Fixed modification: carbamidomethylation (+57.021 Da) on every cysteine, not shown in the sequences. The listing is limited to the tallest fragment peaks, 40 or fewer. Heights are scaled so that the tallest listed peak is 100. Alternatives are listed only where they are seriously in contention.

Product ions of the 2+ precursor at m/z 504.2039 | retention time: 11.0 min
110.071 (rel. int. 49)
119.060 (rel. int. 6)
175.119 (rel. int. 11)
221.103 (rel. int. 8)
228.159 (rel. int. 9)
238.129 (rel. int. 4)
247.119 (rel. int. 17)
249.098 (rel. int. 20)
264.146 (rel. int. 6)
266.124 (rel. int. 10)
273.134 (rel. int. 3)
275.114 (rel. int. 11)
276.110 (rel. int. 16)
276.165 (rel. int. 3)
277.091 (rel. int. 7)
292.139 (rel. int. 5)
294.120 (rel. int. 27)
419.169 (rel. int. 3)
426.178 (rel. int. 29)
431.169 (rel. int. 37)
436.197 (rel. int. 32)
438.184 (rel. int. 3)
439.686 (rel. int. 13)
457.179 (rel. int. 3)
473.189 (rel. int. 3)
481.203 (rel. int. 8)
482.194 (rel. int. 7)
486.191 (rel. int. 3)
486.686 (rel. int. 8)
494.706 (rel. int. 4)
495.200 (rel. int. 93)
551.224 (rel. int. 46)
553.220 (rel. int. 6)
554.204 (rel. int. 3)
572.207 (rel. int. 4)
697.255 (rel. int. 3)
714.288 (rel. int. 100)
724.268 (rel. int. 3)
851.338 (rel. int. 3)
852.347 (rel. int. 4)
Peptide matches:
1. (+27.99)-QHYDCTR [0.85]
2. another sequence or form [0.15]
Modifications: formylation on the N-terminus | Formula: C40H58N14O15S | Calculated monoisotopic mass: 1006.3927 Da | Matched intensity: 70% | Bonds covered: 6 of 6 | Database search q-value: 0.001 | Source protein: Fibronectin type-II domain-containing protein (LOC100070087, A0A3Q2HNU3) | Residues: 54-60 | Precursor neutral mass: 1006.393 Da | Order taken from the database: none
Marked peaks:
mz,ion
714.288,y5
495.200,p-H2O++
110.071,H immonium
551.224,y4
436.197,y3
426.178,y6++
294.120,b2
276.110,y4++
175.119,y1
266.124,a2
277.091,b2-NH3
572.207,b4
554.204,b4-H2O
851.338,y6
697.255,y5-NH3
457.179,b3
419.169,y3-NH3
276.165,y2

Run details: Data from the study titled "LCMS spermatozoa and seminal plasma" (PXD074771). Sample species: Equus caballus. Ejaculates separated into seminal plasma and sperm pellet; proteins digested and analysed by Vanquish nanoLC with Orbitrap Exploris 240 in DDA mode; Sequest HT search against horse UniProt proteome, 1% FDR. The digest was prepared with trypsin. Fragmentation: HCD.